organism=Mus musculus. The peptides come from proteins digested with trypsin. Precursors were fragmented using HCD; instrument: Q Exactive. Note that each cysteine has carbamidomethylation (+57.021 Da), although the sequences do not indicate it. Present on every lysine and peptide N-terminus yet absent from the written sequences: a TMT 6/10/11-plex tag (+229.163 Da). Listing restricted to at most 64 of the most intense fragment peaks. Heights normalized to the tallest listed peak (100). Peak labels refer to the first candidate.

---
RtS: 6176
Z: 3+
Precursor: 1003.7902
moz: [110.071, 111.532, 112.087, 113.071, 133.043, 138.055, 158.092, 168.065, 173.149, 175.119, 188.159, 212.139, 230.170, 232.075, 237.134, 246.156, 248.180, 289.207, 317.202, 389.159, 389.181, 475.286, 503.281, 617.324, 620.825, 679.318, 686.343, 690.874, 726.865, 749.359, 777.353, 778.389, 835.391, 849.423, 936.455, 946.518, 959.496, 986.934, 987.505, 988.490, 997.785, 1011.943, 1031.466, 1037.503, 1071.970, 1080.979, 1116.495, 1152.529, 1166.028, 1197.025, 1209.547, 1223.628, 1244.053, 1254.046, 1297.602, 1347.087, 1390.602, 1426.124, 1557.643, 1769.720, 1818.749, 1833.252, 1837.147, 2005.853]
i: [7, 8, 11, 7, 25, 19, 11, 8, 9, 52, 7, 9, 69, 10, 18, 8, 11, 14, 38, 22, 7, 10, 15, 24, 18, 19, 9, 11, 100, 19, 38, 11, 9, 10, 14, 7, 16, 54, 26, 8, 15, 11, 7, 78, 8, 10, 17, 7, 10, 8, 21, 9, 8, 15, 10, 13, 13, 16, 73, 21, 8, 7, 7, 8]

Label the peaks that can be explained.
y1 +R	175.119
y2 +A	246.156
y6	679.318
y7 +V	778.389
y8 +A	849.423
y9 +S	936.455
y10 +T	1037.503
y11 +D	1152.529
y12 +G	1209.547
y15 +GCM	1557.643
y17 +PD	1769.720
y19²⁺ +PR	1011.943
y22²⁺ +CPL	1197.025
y23²⁺ +N	1254.046
y24²⁺ +W	1347.087
b1 +S	317.202
b2 +W	503.281
b3 +N	617.324
b4 +C	777.353
b8²⁺	620.825
b10²⁺ +PD	726.865
b12²⁺ +GC	835.391
b15²⁺ +MGD	986.934
b17²⁺ +TS	1080.979
b18²⁺ +A	1116.495
b19²⁺ +V	1166.028
y1-NH3	158.092
y3-NH3	389.159
y19-NH3	2005.853
b8-NH3	1223.628
b17-H2O²⁺	1071.970
b21-H2O²⁺	1244.053
a1	289.207
a2	475.286
a4	749.359
prec-H2O³⁺	997.785
CA internal	232.075
imm R-NH3	112.087
imm C(cam)	133.043
intact tag	230.170

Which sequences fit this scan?
#1 SWNCPLPRPDGCMGDTSAVSSVCAR - 0.99

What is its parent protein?
Alpha/beta-tubulin-N-acetyltransferase 9 (Nat9, Q3UG98), residues 215 to 239.

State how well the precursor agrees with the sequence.
Expected m/z 1003.7927; deviation -2.5 ppm.

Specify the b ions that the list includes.
b1, b2, b3, b4, b8, b10, b12, b15, b17, b18 and b19.